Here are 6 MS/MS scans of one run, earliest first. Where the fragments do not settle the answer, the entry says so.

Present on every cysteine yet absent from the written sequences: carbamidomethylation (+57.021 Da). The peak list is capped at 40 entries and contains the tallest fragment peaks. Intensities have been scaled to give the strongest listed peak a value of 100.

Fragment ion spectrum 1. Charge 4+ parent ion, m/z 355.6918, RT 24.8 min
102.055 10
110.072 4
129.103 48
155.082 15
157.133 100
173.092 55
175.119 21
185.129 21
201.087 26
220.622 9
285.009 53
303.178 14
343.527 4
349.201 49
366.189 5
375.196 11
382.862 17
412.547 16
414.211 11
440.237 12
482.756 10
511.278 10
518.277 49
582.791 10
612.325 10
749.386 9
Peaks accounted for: y1 +R = 175.119, y3 +GA = 303.178, y4 +H = 440.237, y4²⁺ = 220.622, y5 +A = 511.278, y6 +T = 612.325, y7 +H = 749.386, y7²⁺ = 375.196, y9²⁺ +SK = 482.756, y10²⁺ +A = 518.277, y11²⁺ +E = 582.791, y12³⁺ +A = 412.547, b2 +AL = 185.129, y7-H2O²⁺ = 366.189, a2 = 157.133, int TA-H2O = 155.082, int TA = 173.092, int AE = 201.087, imm(E) = 102.055, imm(H) = 110.072
Sequence: ALAEASKHTAHGAR
Certainty: confident, 99%
Close rivals: n/a
Explained intensity: 70%; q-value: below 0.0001; Species: Pseudomonas putida; Residues the ladder does not order: A1-L2, S6-K7, G12-A13

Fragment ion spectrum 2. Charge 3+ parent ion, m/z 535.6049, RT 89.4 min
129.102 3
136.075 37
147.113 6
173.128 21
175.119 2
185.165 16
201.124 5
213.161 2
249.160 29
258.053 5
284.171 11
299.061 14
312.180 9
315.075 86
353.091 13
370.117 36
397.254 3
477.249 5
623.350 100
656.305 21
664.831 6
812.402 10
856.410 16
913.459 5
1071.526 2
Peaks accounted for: y1 +R = 175.119, y6 = 656.305, y8 +GV = 812.402, y9 +T = 913.459, y11 +SA = 1071.526, y14²⁺ +GSL = 664.831, a2 = 249.160, imm(Y) = 136.075
Sequence: LYGSLSATGVGHATDR
Certainty: fairly confident, 90%
Close rivals: n/a
Explained intensity: 24%; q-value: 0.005; Species: Pseudomonas putida; Residues the ladder does not order: L1-Y2, G3-L5, S6-A7, G9-V10, G11-D15

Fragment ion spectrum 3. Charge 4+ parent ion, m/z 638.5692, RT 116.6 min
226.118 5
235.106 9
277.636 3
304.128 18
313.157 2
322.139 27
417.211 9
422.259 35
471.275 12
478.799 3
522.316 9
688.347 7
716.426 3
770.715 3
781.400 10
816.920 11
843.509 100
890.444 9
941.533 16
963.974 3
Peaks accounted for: y6 = 716.426, y8 +PQ = 941.533, y8²⁺ = 471.275, y11²⁺ +HCH = 688.347, y13²⁺ +SV = 781.400, y14²⁺ +A = 816.920, y15²⁺ +F = 890.444, y16²⁺ +F = 963.974, b4 = 417.211, b5²⁺ +H = 277.636, b6²⁺ +A = 313.157, b2-NH3 = 226.118
Sequence: NKSSHAFFASVHCHPQTLDVLR
Certainty: fairly confident, 90%
Close rivals: n/a
Explained intensity: 30%; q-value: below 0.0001; Species: Pseudomonas putida; Residues the ladder does not order: N1-S4, S10-V11, H12-H14, P15-Q16, T17-R22

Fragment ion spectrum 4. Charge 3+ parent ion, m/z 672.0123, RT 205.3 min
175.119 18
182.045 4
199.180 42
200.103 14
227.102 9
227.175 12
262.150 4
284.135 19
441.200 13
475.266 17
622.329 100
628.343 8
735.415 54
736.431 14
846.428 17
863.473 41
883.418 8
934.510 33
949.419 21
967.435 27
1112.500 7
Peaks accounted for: y1 +R = 175.119, y2 +S = 262.150, y4 +NV = 475.266, y5 +F = 622.329, y6 +I = 735.415, y7 +Q = 863.473, y8 +A = 934.510, b9 = 967.435, b9-H2O = 949.419, int AQ = 200.103
Sequence: SDFKLSDSSIAQIFNVSR
Certainty: fairly confident, 90%
Close rivals: n/a
Explained intensity: 68%; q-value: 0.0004; Species: Pseudomonas putida; Residues the ladder does not order: S1-S9, N15-V16

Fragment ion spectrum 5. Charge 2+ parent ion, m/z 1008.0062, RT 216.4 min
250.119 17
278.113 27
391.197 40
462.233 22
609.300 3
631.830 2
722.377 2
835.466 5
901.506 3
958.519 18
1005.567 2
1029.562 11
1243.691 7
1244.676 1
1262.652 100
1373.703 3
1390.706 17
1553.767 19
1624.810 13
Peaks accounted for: y5 = 609.300, y6 +L = 722.377, y7 +L = 835.466, y9 +GI = 1005.567, y11 +PC = 1262.652, y11²⁺ = 631.830, y12 +Q = 1390.706, y13 +Y = 1553.767, y14 +A = 1624.810, b2 +NY = 278.113, b3 +L = 391.197, b4 +A = 462.233, a2 = 250.119
Sequence: NYLAYQPCGILLTGFER
Certainty: confident, 99%
Close rivals: n/a
Explained intensity: 86%; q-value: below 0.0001; Species: Pseudomonas putida; Residues the ladder does not order: N1-Y2, P7-C8, G9-I10, T13-R17

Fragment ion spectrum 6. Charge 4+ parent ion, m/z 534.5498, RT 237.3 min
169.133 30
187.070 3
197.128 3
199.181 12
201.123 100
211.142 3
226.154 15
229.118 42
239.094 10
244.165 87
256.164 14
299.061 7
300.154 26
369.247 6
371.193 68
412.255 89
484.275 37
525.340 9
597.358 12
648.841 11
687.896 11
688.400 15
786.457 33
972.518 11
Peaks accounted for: y2 +PK = 244.165, y4 +PA = 412.255, y5 +L = 525.340, y8 +GGF = 786.457, y10 +GE = 972.518, y13²⁺ +PVQ = 648.841, b2 +DI = 229.118, b3 +A = 300.154, b4 +A = 371.193, b5 +I = 484.275, b6 +I = 597.358, y2-H2O = 226.154, a2 = 201.123, int PV-CO = 169.133, int GE = 187.070, int PV = 197.128, int LP = 211.142, int IAA = 256.164, int IAAI = 369.247
Sequence: DIAAIILEPVQGEGGFLPAPK
Certainty: tentative, 50%
Close rivals: DIAAIIIEPVQGEGGFLPAPK (tentative, 50%)
The I/L forms fit the peaks equally well.

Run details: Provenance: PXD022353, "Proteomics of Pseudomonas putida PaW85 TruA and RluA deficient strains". The sample comes from Pseudomonas putida KT2440. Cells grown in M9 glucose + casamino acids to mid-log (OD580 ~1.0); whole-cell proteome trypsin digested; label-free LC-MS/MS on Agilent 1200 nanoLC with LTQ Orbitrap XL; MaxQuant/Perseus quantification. Peptides were generated by digestion with trypsin. Data acquired on LTQ Orbitrap XL.